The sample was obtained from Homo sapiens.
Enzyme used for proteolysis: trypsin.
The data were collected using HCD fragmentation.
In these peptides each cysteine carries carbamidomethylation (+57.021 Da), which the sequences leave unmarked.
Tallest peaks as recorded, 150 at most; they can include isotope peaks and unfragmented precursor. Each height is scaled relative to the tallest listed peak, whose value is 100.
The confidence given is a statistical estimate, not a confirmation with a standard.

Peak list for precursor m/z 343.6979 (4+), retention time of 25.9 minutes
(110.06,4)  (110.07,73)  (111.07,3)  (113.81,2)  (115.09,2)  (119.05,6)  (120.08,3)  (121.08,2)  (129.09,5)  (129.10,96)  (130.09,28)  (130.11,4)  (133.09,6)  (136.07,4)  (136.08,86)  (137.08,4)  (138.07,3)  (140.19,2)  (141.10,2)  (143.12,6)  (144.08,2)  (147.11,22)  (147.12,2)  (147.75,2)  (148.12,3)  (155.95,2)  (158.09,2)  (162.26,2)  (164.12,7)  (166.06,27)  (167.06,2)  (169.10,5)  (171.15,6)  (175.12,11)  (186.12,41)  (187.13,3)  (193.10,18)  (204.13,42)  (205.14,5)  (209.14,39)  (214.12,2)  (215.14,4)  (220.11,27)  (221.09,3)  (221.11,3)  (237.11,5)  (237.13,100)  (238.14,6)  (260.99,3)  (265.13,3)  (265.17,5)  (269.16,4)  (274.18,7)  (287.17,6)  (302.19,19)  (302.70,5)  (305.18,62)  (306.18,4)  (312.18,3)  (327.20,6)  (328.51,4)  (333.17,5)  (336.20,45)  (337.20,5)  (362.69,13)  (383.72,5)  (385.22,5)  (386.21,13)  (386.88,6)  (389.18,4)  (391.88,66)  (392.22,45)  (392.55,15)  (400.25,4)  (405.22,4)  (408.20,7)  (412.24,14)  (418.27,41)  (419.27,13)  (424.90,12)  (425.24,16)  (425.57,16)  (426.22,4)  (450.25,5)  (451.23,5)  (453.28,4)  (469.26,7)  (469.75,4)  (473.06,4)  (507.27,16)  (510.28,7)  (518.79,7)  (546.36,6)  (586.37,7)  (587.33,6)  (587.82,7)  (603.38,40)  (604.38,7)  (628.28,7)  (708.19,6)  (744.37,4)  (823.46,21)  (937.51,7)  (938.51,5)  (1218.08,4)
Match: VVHVNGYGKITGK
Conf.: 0.99
Chemical formula: C62H102N18O17
Precursor error: -3.3 ppm
Explained intensity: 79%
Backbone bonds with an ion: 12 of 12
From protein: Dihydrolipoyl dehydrogenase, mitochondrial (DLD, P09622)
Protein positions: 147-159
Measured neutral mass: 1370.762 Da
Assigned peaks: [(147.11, "y1"), (204.13, "y2"), (305.18, "y3"), (418.27, "y4"), (546.36, "y5"), (603.38, "y6"), (302.19, "y6(2+)"), (383.72, "y7(2+)"), (823.46, "y8"), (412.24, "y8(2+)"), (937.51, "y9"), (469.26, "y9(2+)"), (518.79, "y10(2+)"), (587.33, "y11(2+)"), (391.88, "y11(3+)"), (424.90, "y12(3+)"), (336.20, "b3"), (129.10, "y1-H2O"), (130.09, "y1-NH3"), (186.12, "y2-H2O"), (287.17, "y3-H2O"), (400.25, "y4-H2O"), (265.17, "y5-NH3(2+)"), (510.28, "y10-NH3(2+)"), (171.15, "a2"), (193.10, "int. GY-CO"), (209.14, "int. VH-CO"), (214.12, "int. VN"), (215.14, "int. IT"), (221.09, "int. GY"), (237.13, "int. VH"), (408.20, "int. HVNG"), (450.25, "int. VHVN"), (110.07, "imm(H)"), (136.08, "imm(Y)"), (111.07, "imm(H) iso1"), (130.11, "y1-H2O iso1"), (137.08, "imm(Y) iso1"), (148.12, "y1 iso1"), (187.13, "y2-H2O iso1"), (205.14, "y2 iso1"), (238.14, "int. VH iso1"), (302.70, "y6(2+) iso1"), (306.18, "y3 iso1"), (337.20, "b3 iso1"), (392.22, "y11(3+) iso1"), (392.55, "y11(3+) iso2"), (419.27, "y4 iso1"), (425.24, "y12(3+) iso1"), (425.57, "y12(3+) iso2"), (587.82, "y11(2+) iso1"), (604.38, "y6 iso1"), (938.51, "y9 iso1")]